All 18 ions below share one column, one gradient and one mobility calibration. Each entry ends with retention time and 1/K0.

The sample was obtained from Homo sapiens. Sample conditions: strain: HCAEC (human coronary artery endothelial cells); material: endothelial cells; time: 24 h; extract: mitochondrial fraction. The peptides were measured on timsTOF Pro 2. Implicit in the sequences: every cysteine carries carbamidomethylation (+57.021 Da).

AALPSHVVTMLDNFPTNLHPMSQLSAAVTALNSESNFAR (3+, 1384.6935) RT 51.2 min; 1/K0 = 1.344
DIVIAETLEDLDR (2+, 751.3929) RT 46.8 min; 1/K0 = 0.985
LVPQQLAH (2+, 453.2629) RT 15.3 min; 1/K0 = 0.800
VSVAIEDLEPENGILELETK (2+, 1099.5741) RT 47.5 min; 1/K0 = 1.227
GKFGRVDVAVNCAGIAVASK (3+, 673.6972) RT 24.8 min; 1/K0 = 0.865
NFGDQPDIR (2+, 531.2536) RT 15.4 min; 1/K0 = 0.844
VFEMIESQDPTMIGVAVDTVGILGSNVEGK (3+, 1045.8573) RT 52.9 min; 1/K0 = 1.241
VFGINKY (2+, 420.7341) RT 21.6 min; 1/K0 = 0.764
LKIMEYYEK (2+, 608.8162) RT 20.2 min; 1/K0 = 0.931
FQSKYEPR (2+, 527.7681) RT 8.2 min; 1/K0 = 0.848
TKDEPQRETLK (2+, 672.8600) RT 6.9 min; 1/K0 = 0.932
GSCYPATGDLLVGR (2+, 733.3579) RT 28.3 min; 1/K0 = 0.970
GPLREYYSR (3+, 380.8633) RT 10.9 min; 1/K0 = 0.703
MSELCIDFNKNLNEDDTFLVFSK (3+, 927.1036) RT 48.0 min; 1/K0 = 1.001
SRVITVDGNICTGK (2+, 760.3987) RT 15.5 min; 1/K0 = 1.001
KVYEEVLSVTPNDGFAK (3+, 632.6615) RT 29.8 min; 1/K0 = 0.889
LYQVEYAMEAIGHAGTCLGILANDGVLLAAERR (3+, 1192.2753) RT 52.1 min; 1/K0 = 1.360
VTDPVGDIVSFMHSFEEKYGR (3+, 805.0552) RT 51.6 min; 1/K0 = 1.025